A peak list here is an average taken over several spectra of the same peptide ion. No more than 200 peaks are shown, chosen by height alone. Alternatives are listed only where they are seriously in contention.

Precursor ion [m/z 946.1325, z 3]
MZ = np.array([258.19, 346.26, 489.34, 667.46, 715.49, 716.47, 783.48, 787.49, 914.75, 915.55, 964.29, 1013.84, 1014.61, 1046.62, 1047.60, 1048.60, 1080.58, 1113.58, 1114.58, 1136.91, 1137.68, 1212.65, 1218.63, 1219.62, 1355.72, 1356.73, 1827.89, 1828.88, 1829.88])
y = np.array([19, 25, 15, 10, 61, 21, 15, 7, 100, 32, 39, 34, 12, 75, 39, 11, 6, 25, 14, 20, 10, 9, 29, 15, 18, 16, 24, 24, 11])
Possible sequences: {"VASSGYFVVVPDLFHGDPYAPENVEK": 0.90}
Explained intensity: 77%; Stretches of unproven order: V1-S3, S4-Y6, F7-V8, P11-F14, G16-D17, P18-A20, P21-E22, N23-K26
Fragment matches: y16^2 = 914.75, y9 = 1046.62, y6 = 715.49, y9 isotope = 1047.60, y17^2 = 964.29, y18^2 = 1013.84, y11 = 1218.63, y16 isotope = 1828.88, y16 = 1827.89, y6 isotope = 716.47, y20^2 = 1136.91, b3 = 258.19, y12 = 1355.72, y12 isotope = 1356.73, y11 isotope = 1219.62, a8 = 783.48, y4 = 489.34

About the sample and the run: The sample originates from Zea mays. Fragmentation: HCD. Fragment m/z values are accurate only to about 0.5.